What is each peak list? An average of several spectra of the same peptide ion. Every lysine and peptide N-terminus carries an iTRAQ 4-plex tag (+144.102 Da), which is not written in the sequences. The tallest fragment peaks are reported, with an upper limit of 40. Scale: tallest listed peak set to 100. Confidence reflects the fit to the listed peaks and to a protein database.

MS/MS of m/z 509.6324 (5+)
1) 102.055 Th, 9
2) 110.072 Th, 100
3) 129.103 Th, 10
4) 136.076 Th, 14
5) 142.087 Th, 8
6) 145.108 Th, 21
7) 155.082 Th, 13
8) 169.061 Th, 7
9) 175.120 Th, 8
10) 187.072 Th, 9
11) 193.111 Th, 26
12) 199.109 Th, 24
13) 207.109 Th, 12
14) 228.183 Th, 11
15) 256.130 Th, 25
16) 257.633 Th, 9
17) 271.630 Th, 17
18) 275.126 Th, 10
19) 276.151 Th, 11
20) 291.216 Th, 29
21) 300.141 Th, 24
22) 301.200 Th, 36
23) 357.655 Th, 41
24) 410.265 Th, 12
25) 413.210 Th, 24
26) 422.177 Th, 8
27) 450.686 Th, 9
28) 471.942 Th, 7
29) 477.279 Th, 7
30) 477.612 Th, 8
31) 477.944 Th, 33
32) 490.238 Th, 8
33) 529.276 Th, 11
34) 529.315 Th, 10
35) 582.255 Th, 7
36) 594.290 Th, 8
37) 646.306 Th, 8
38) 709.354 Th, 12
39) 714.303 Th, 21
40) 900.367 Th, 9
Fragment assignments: 276.151 -> b1 | 413.210 -> b2 | 207.109 -> b2++ | 271.630 -> b3++ | 300.141 -> b4++ | 714.303 -> b5 | 357.655 -> b5++ | 422.177 -> b6++ | 900.367 -> b7 | 450.686 -> b7++ | 199.109 -> y2-H3PO4 | 256.130 -> y3-H3PO4 | 709.354 -> y8-H3PO4 | 155.082 -> int GP | 169.061 -> int EG-H2O | 187.072 -> int EG | 275.126 -> int HH | 410.265 -> int HK | 102.055 -> Imm-E | 110.072 -> Imm-H | 145.108 -> tag ion
Candidate sequences: {"MHEGDEGPGHHHKPGLGEGT(+79.97)P": "high"}
Modified residues: phosphorylation on T20; Elemental formula: C99[13C]6H159N32[15N]2O36PS; Theoretical neutral mass: 2543.1257 Da; Matched intensity: 62%; Backbone bonds with an ion: 7 of 20

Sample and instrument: Taxon: Plasmodium falciparum. The method of fragmentation was HCD.